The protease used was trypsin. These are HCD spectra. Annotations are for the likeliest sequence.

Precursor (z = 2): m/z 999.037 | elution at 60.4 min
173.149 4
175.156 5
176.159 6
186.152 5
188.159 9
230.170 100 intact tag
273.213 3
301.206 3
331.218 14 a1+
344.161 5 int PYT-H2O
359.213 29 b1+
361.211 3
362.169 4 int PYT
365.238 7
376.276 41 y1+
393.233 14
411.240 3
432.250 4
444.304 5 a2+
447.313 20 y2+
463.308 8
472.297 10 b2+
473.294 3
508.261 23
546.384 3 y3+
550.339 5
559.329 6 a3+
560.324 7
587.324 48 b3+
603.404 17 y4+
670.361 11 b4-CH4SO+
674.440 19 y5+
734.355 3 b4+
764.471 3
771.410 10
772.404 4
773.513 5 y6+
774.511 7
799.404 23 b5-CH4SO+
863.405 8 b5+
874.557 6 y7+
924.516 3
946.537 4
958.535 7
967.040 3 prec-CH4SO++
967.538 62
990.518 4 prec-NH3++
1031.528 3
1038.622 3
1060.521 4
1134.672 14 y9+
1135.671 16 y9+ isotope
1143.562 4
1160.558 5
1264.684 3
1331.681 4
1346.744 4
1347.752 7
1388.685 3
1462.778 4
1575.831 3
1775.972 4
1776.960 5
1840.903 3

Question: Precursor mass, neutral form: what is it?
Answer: Take the m/z, subtract 1.00728, multiply what remains by 2, and you get 1996.059 Da.

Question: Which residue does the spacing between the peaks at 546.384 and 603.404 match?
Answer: The two peaks differ by 57.020; this matches glycine (G), residue mass 57.021.

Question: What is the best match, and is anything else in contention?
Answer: [TMT6plex]-ELDM[Oxidation]EPYTVAGVAK[TMT6plex]
Match confidence: confident, 99%

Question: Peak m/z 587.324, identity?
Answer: m/z 587.324: b3+, the first 3 residues (ELD), charge 1+.